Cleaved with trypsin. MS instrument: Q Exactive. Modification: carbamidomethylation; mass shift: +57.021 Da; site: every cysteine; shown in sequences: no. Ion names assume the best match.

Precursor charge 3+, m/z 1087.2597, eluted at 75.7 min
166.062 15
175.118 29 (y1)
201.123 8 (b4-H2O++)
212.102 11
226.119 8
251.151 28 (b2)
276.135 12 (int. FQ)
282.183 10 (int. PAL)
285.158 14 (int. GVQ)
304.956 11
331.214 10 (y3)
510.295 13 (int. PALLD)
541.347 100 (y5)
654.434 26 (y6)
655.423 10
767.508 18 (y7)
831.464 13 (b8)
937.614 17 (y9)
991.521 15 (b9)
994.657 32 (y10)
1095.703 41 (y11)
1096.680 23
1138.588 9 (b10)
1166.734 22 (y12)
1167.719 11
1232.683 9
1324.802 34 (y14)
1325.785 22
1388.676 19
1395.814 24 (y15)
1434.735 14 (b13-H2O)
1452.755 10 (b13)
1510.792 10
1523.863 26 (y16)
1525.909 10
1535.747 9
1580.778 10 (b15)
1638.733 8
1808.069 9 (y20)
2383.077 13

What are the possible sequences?
IHPALLDACFQSVGAGVQAGTATGGLLLPLGVR [confident]

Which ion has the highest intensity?
m/z 541.347 corresponds to y5, i.e. the last 5 residues (PLGVR), charge 1+.

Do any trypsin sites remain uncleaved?
Count: 0.

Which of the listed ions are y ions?
y1, y3, y5, y6, y7, y9, y10, y11, y12, y14, y15, y16 and y20.

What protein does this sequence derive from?
Mycocerosate synthase (mas, A0ABD4Q2W2), residues 1089 to 1121.